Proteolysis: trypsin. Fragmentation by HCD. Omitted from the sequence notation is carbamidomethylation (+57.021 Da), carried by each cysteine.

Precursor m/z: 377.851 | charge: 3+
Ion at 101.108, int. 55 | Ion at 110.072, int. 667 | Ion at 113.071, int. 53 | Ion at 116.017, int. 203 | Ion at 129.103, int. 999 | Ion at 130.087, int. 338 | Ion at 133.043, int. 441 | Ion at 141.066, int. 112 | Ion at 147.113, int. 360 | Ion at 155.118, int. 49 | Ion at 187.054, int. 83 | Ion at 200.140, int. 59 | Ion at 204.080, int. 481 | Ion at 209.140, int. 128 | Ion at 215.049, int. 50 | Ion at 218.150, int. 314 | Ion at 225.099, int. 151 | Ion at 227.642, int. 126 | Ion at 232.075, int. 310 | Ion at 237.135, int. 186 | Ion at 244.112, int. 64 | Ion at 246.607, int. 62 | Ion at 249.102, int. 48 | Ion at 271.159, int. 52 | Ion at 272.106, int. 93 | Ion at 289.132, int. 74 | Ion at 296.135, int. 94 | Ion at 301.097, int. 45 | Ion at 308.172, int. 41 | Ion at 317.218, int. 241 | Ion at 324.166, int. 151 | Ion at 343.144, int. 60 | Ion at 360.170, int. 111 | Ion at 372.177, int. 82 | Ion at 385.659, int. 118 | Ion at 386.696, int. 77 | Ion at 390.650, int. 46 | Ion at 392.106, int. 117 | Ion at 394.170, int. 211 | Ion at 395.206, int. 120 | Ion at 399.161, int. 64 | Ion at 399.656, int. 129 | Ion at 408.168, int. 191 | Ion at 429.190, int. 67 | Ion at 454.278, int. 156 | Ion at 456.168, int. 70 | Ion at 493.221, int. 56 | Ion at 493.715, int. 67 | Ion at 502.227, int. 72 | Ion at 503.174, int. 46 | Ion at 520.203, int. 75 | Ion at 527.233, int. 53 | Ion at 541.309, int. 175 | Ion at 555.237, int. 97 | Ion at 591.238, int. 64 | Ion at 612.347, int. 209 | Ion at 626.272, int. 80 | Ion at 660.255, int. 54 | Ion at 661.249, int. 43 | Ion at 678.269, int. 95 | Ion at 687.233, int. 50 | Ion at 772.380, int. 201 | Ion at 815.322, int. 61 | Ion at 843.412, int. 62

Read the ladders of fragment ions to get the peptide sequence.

A precursor at m/z 377.851 with charge 3+ means a neutral mass of 1130.531 Da.

y fragments, read from the C-terminus, starting with one water and one proton (19.018):
y1 147.113: +128.095 = K
y2 218.150: +71.037 = A
y3 317.218: +99.068 = V
y4 454.278: +137.060 = H
y5 541.309: +87.031 = S
y6 612.347: +71.038 = A
y7 772.380: +160.033 = C(+57.02)
y8 843.412: +71.032 = A
Spacing between the final y ion and MH+: 288.13 = a gap consistent with C(+57.02) + K

Here is the b series, read from the N-terminus and starting from a proton (1.007):
b2 289.132: +288.125 = a gap consistent with C(+57.02) + K
b3 360.170: +71.038 = A
b4 520.203: +160.033 = C(+57.02)
b5 591.238: +71.035 = A
b6 678.269: +87.031 = S
b7 815.322: +137.053 = H
Remaining mass between the last b ion and MH+ - H2O: 298.21 = a gap, left open

Partial sequence: {288.125}ACASHVAK.

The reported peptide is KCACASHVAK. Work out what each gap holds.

KC(cam) weighs 288.126, for the gap of 288.125.
Whole peptide: calculated 1130.532 Da, measured 1130.531.

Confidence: high
Peak labels: 101.108: a_1, 110.072: Imm-H, 129.103: y_1-H2O, 130.087: y_1-NH3, 133.043: Imm-C(cam), 147.113: y_1, 200.140: y_2-H2O, 204.080: int(CA-CO), 209.140: int(HV-CO), 218.150: y_2, 225.099: int(SH), 227.642: y_4 2+, 232.075: int(CA), 237.135: int(HV), 271.159: y_5 2+, 272.106: b_2-NH3, 289.132: b_2, 296.135: int(ASH), 308.172: int(HVA), 317.218: y_3, 324.166: int(SHV), 343.144: b_3-NH3, 360.170: b_3, 372.177: prec-NH3 3+, 386.696: y_7 2+, 392.106: int(CAC), 395.206: int(ASHV), 399.161: b_7-H2O 2+, 399.656: b_7-NH3 2+, 408.168: b_7 2+, 454.278: y_4, 456.168: int(CASH), 493.221: b_9 2+, 493.715: y_9-NH3 2+, 502.227: y_9 2+, 503.174: b_4-NH3, 520.203: b_4, 541.309: y_5, 591.238: b_5, 612.347: y_6, 660.255: b_6-H2O, 661.249: b_6-NH3, 678.269: b_6, 772.380: y_7, 815.322: b_7, 843.412: y_8